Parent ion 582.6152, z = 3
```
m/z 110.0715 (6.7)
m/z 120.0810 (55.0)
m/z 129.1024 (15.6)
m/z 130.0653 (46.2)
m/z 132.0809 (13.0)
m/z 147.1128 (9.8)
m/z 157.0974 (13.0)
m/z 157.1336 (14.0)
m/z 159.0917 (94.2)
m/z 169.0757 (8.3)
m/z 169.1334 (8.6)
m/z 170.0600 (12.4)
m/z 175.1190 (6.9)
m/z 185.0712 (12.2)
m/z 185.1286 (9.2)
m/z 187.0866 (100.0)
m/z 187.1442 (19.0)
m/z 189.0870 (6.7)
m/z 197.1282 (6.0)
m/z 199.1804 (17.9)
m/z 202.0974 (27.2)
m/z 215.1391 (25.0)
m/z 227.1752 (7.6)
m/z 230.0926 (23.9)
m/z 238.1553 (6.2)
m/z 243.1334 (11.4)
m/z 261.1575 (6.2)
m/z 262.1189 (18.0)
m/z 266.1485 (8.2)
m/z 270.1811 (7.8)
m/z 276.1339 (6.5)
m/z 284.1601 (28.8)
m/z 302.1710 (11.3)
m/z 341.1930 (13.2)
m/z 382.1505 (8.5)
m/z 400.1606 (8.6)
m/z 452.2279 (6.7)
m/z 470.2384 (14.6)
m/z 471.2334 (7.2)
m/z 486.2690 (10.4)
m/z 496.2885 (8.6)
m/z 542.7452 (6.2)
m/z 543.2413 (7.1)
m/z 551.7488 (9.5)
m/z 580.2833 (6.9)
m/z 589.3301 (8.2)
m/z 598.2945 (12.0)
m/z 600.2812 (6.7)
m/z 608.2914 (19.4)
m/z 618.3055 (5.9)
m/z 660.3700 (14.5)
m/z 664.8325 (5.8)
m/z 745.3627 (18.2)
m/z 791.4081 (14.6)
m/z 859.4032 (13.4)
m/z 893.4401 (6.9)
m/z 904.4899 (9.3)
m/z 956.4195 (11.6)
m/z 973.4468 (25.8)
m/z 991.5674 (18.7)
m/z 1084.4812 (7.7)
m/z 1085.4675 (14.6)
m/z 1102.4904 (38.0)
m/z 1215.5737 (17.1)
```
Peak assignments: y1 = 147.1128; y3 = 341.1930; y4 = 470.2384; y5 = 598.2945; y6 = 745.3627; y7 = 859.4032; y8 = 973.4468; y9 = 1102.4904; y9(2+) = 551.7488; y10 = 1215.5737; y10(2+) = 608.2914; y11(2+) = 664.8325; b1 = 230.0926; y1-18 = 129.1024; y4-18 = 452.2279; y5-18 = 580.2833; y8-17 = 956.4195; y9-18 = 1084.4812; y9-17 = 1085.4675; y9-18(2+) = 542.7452; y9-17(2+) = 543.2413; b3-18 = 400.1606; a1 = 202.0974; internal TI-28 = 187.1442; internal ST = 189.0870; internal TI-18 = 197.1282; internal II-28 = 199.1804; internal TI = 215.1391; internal II = 227.1752; internal IE = 243.1334; internal NF = 262.1189; internal FQ = 276.1339; internal STI-18 = 284.1601; internal STI = 302.1710; imm(H) = 110.0715; imm(F) = 120.0810; imm(W) = 159.0917
ID: [+43.0058]-WSTIIENNFQEGHK (almost certain, 99%)
Modified residues: carbamylation on the N-terminus
Elemental formula: C77H112N22O25
Calculated mass: 1744.8169 Da
Backbone bonds with an ion: 11 of 13
Source protein: Interferon-induced GTP-binding protein Mx1 (MX1, P20591)
Residues: 414-427
Protein's organism: Homo sapiens

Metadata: The sample comes from Homo sapiens. Recorded for this sample: material: cell line; strain: KURAMOCHI. Enzyme: trypsin. Frag. method: HCD.